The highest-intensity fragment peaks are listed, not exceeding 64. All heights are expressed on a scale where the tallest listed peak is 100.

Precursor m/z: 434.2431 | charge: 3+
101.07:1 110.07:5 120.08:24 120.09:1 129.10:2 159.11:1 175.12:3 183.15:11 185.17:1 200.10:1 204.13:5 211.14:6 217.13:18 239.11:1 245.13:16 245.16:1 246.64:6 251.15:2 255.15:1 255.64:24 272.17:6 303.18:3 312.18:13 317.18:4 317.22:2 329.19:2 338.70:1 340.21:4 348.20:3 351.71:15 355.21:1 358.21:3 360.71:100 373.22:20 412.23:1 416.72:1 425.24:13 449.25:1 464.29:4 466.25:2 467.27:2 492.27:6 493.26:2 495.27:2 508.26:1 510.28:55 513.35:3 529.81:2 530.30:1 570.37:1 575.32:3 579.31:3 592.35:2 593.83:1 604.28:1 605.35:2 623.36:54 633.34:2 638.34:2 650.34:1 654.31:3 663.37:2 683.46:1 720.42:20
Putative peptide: NQRPAAAQFLGK (confidence 0.90)
Modified residues: none
Elemental formula: C57H93N19O16
Mass error: +2.1 ppm
Precursor neutral mass: 1299.707 Da
Order taken from the database: R3-A6, G11-K12
Identified fragments: y2 (204.13); y3 (317.22); y3++ (159.11); y4 (464.29); y5 (592.35); y10++ (529.81); y11++ (593.83); b6 (638.34); y1-H2O (129.10); y5-NH3 (575.32); imm. Q (101.07); imm. F (120.08)

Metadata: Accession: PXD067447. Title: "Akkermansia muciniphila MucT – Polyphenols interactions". The biological source of the sample is Akkermansia muciniphila ATCC BAA-835. Sample details: strain: MucT (ATCC BAA-835); material: cells; medium: basal medium; treatment: vehicle control; time: 12 h. Proteins were subjected to digestion with trypsin. The measurements used Orbitrap Exploris 480 as the mass spectrometer and HCD for fragmentation.